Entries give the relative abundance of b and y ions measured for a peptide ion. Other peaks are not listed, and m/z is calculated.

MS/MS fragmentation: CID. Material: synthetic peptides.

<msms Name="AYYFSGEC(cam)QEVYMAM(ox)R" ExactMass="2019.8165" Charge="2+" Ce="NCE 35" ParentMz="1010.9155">
<mz>687.295 1334.536 893.865 1476.592 1203.495 1389.560 1497.599 812.334 524.232 786.364 978.366 915.406 1628.640 1235.467 393.191 1043.465 1332.538 818.336 1106.425 1623.660 1699.677 1846.712 398.171 632.271 738.799 975.397 545.239 322.154 689.293 1786.723 602.251 695.283 522.236 666.773</mz>
<height>100.00 68.02 50.05 46.36 45.80 43.31 43.21 36.87 34.86 30.30 30.27 25.00 23.61 21.80 18.20 17.18 14.45 13.82 9.93 9.78 9.61 7.93 7.64 6.32 4.63 4.46 3.46 3.36 2.93 1.64 0.97 0.85 0.49 0.19</height>
<annotation>"y_5" "b_11" "y_14(2+)" "y_12" "y_9" "y_11" "b_12" "y_13(2+)" "y_4" "y_6" "b_8" "y_7" "b_13" "b_10" "y_3" "y_8" "y_10" "b_7" "b_9" "y_13" "b_14" "b_15" "b_3" "b_5" "y_12(2+)" "y_15(2+)" "b_4" "y_2" "b_6" "y_14" "y_9(2+)" "y_11(2+)" "y_8(2+)" "y_10(2+)"</annotation>
</msms>

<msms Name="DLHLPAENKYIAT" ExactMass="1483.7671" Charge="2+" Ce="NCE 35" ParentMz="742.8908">
<mz>1006.520 479.261 683.362 647.843 366.177 591.301 628.835 1119.604 776.394 685.377 890.437 1018.532 1294.679 709.388 1181.595 509.769 838.430 595.345 576.314 560.306 909.468 304.187 467.250 1365.716 229.118 1256.663 355.198 503.764</mz>
<height>100.00 47.68 47.63 47.41 43.70 20.02 16.85 12.63 9.54 8.83 8.64 7.34 5.50 4.24 2.97 2.86 1.96 1.62 1.49 1.42 1.20 0.78 0.77 0.57 0.25 0.24 0.20 0.10</height>
<annotation>"y_9" "b_4" "b_12(2+)" "b_11(2+)" "b_3" "b_10(2+)" "y_11(2+)" "y_10" "b_7" "y_12(2+)" "b_8" "b_9" "b_11" "y_6" "b_10" "b_9(2+)" "y_7" "y_5" "b_5" "y_10(2+)" "y_8" "y_3" "y_4" "b_12" "b_2" "y_11" "y_6(2+)" "y_9(2+)"</annotation>
</msms>

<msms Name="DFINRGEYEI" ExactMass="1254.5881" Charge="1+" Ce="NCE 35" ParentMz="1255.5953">
<mz>1140.568 1124.501 832.395 646.331 995.458 880.416 993.500 766.373 703.352 490.230 553.250 376.187 610.272 424.208</mz>
<height>100.00 19.81 10.42 4.75 3.57 2.77 2.11 1.86 1.26 0.24 0.22 0.13 0.12 0.09</height>
<annotation>"y_9" "b_9" "b_7" "b_5" "b_8" "y_7" "y_8" "y_6" "b_6" "b_4" "y_4" "b_3" "y_5" "y_3"</annotation>
</msms>

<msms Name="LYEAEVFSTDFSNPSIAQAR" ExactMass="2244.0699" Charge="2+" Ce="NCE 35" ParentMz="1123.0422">
<mz>742.421 1393.671 856.464 943.496 1540.739 445.252 1205.591 1503.664 1090.564 1306.639 852.414 1302.589 1389.621 705.345 1800.833 1155.520 1639.807 939.446 558.336 1040.494 606.277 374.215 645.368 1871.870 1687.749 920.447 1600.717 1768.850 477.234 406.197 1839.887 770.873 1066.500 697.339 603.299 1968.930</mz>
<height>100.00 36.23 36.04 31.62 31.35 25.59 23.93 22.13 18.91 16.71 14.15 10.35 10.33 9.62 7.97 7.80 6.62 5.26 4.74 3.89 3.83 3.74 3.74 2.94 1.75 1.32 1.29 1.23 1.19 0.75 0.66 0.64 0.26 0.22 0.17 0.10</height>
<annotation>"y_7" "y_13" "y_8" "y_9" "y_14" "y_4" "y_11" "b_13" "y_10" "y_12" "b_7" "b_11" "b_12" "b_6" "b_16" "b_10" "y_15" "b_8" "y_5" "b_9" "b_5" "y_3" "y_6" "b_17" "b_15" "y_17(2+)" "b_14" "y_16" "b_4" "b_3" "y_17" "y_14(2+)" "y_19(2+)" "y_13(2+)" "y_11(2+)" "y_18"</annotation>
</msms>

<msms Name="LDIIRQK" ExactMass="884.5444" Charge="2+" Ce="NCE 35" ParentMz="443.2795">
<mz>329.224 544.357 657.441 386.737 431.272 229.118 342.202 772.468 739.446 611.388 147.113 275.171 455.286 370.227 272.682 306.197</mz>
<height>100.00 30.35 28.05 25.00 19.38 10.78 9.87 9.07 7.21 4.46 2.06 0.86 0.47 0.35 0.32 0.07</height>
<annotation>"y_5(2+)" "y_4" "y_5" "y_6(2+)" "y_3" "b_2" "b_3" "y_6" "b_6" "b_5" "y_1" "y_2" "b_4" "b_6(2+)" "y_4(2+)" "b_5(2+)"</annotation>
</msms>

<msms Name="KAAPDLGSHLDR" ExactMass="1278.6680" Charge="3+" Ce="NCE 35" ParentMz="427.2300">
<mz>399.217 505.257 540.775 576.294 483.256 403.230 342.675 553.285 684.342 270.648 175.119 314.164 271.176 439.230 290.146 627.321 797.426 456.730 653.362 596.340 740.394 1009.506 912.453 200.139 327.184 298.674 370.701 368.229 242.132 877.453 202.119 145.577 136.092 990.537 1080.543</mz>
<height>100.00 43.95 32.54 24.19 22.38 6.18 5.42 5.25 4.71 4.63 4.47 4.36 2.57 2.30 2.23 2.16 1.35 1.03 1.02 0.98 0.95 0.82 0.66 0.64 0.49 0.38 0.35 0.33 0.10 0.08 0.07 0.05 0.05 0.01 0.01</height>
<annotation>"y_7(2+)" "y_9(2+)" "y_10(2+)" "y_11(2+)" "b_5" "y_3" "y_6(2+)" "b_11(2+)" "y_6" "y_4(2+)" "y_1" "y_5(2+)" "b_3" "b_9(2+)" "y_2" "y_5" "y_7" "y_8(2+)" "b_7" "b_6" "b_8" "y_9" "y_8" "b_2" "b_7(2+)" "b_6(2+)" "b_8(2+)" "b_4" "b_5(2+)" "b_9" "y_3(2+)" "y_2(2+)" "b_3(2+)" "b_10" "y_10"</annotation>
</msms>

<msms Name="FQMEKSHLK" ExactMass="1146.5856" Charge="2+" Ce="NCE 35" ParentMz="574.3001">
<mz>872.466 276.134 1001.487 741.425 484.288 612.383 501.247 888.403 436.737 536.217 260.197 500.766 397.256 407.175 444.705 751.344 664.312 1000.524 371.216 376.176</mz>
<height>100.00 42.82 29.54 25.95 23.29 22.30 21.08 14.37 11.24 9.96 9.82 8.38 5.43 5.24 4.90 3.96 2.49 1.88 0.80 0.29</height>
<annotation>"y_7" "b_2" "b_8" "y_6" "y_4" "y_5" "b_8(2+)" "b_7" "y_7(2+)" "b_4" "y_2" "y_8(2+)" "y_3" "b_3" "b_7(2+)" "b_6" "b_5" "y_8" "y_6(2+)" "b_6(2+)"</annotation>
</msms>

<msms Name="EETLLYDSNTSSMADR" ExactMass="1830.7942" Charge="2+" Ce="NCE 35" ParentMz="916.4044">
<mz>1246.500 1083.437 1359.584 968.410 666.288 586.308 749.372 579.255 881.378 767.335 864.399 1065.474 787.362 1166.521 492.223 1472.669 1253.553 361.183 951.431 473.224 1471.626 1657.690 736.838 1542.663 1573.716 360.140 1340.585 680.296 290.146 851.883 623.754 542.222 259.092 441.193</mz>
<height>100.00 67.82 28.49 25.12 15.61 15.00 13.42 12.42 12.21 11.96 9.01 8.62 7.61 6.45 5.51 5.23 4.89 4.79 4.78 4.14 3.71 3.05 2.60 2.48 2.12 2.09 1.90 1.79 1.64 0.69 0.54 0.42 0.16 0.07</height>
<annotation>"y_11" "y_10" "y_12" "y_9" "y_6" "b_5" "b_6" "y_5" "y_8" "y_7" "b_7" "b_9" "y_14(2+)" "b_10" "y_4" "y_13" "b_11" "y_3" "b_8" "b_4" "b_13" "b_15" "y_13(2+)" "b_14" "y_14" "b_3" "b_12" "y_12(2+)" "y_2" "y_15(2+)" "y_11(2+)" "y_10(2+)" "b_2" "y_8(2+)"</annotation>
</msms>

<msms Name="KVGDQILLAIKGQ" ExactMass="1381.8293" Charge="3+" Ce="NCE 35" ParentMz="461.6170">
<mz>516.314 434.269 629.398 445.277 377.727 641.362 590.377 315.203 618.887 469.787 754.446 371.745 526.329 428.287 332.193 321.184 528.278 742.482 258.661 400.219 867.530 147.076 1051.651 204.098 492.316 938.567 578.340 228.171 223.142 285.192 855.566 143.100</mz>
<height>100.00 98.78 94.97 94.58 87.40 58.25 46.66 45.70 45.24 35.45 34.16 30.15 16.42 16.19 14.26 13.31 12.90 9.78 9.58 7.82 6.20 6.04 4.65 4.30 1.59 1.56 1.54 1.52 1.29 0.79 0.21 0.09</height>
<annotation>"y_5" "b_8(2+)" "y_6" "y_4" "b_7(2+)" "b_6" "b_11(2+)" "y_6(2+)" "b_12(2+)" "b_9(2+)" "b_7" "y_7(2+)" "b_10(2+)" "y_8(2+)" "y_3" "b_6(2+)" "b_5" "y_7" "y_5(2+)" "b_4" "b_8" "y_1" "b_10" "y_2" "y_9(2+)" "b_9" "y_11(2+)" "b_2" "y_4(2+)" "b_3" "y_8" "b_3(2+)"</annotation>
</msms>

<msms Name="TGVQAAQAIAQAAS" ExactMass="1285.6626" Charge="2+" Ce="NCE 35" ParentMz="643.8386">
<mz>840.457 447.220 911.495 1039.553 528.278 560.304 727.373 759.400 631.341 1110.590 376.183 656.336 457.241 830.437 901.474 248.124 386.203 1029.532 258.145 1181.627 1128.601</mz>
<height>100.00 58.88 33.23 28.36 19.48 18.13 17.08 15.50 14.39 14.17 13.76 10.90 8.84 8.62 8.04 4.99 4.85 3.64 1.78 0.68 0.05</height>
<annotation>"b_9" "y_5" "b_10" "b_11" "b_6" "y_6" "b_8" "y_8" "y_7" "b_12" "y_4" "b_7" "b_5" "y_9" "y_10" "y_3" "b_4" "y_11" "b_3" "b_13" "y_12"</annotation>
</msms>

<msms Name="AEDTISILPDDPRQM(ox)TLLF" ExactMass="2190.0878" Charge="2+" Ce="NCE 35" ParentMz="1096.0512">
<mz>1348.657 1461.741 1021.550 1013.512 956.970 843.446 712.357 1661.857 730.362 1170.552 996.011 1136.577 938.498 1574.825 530.246 900.428 731.374 617.278 1251.604 1055.526 1551.765 1423.706 831.432 849.904 1698.800 417.162 940.499 674.832 626.306 493.302 768.396 776.386 1912.932 640.337 316.114 1799.848 1060.533 787.916 1774.941 1267.605 392.254</mz>
<height>100.00 35.40 33.13 25.49 14.89 13.06 11.77 7.21 6.77 5.97 4.58 4.06 3.79 2.76 2.71 2.36 2.11 1.83 1.58 1.32 1.04 0.94 0.89 0.84 0.82 0.72 0.56 0.46 0.46 0.44 0.40 0.30 0.23 0.20 0.20 0.18 0.18 0.13 0.11 0.07 0.06</height>
<annotation>"y_11" "y_12" "y_8" "b_18(2+)" "b_17(2+)" "b_8" "b_13(2+)" "y_14" "b_7" "b_11" "y_17(2+)" "y_9" "y_16(2+)" "y_13" "b_5" "b_16(2+)" "y_12(2+)" "b_6" "y_10" "b_10" "b_14" "b_13" "y_14(2+)" "b_15(2+)" "b_15" "b_4" "b_9" "y_11(2+)" "y_10(2+)" "y_4" "y_6" "b_14(2+)" "b_17" "y_5" "b_3" "b_16" "y_18(2+)" "y_13(2+)" "y_15" "b_12" "y_3"</annotation>
</msms>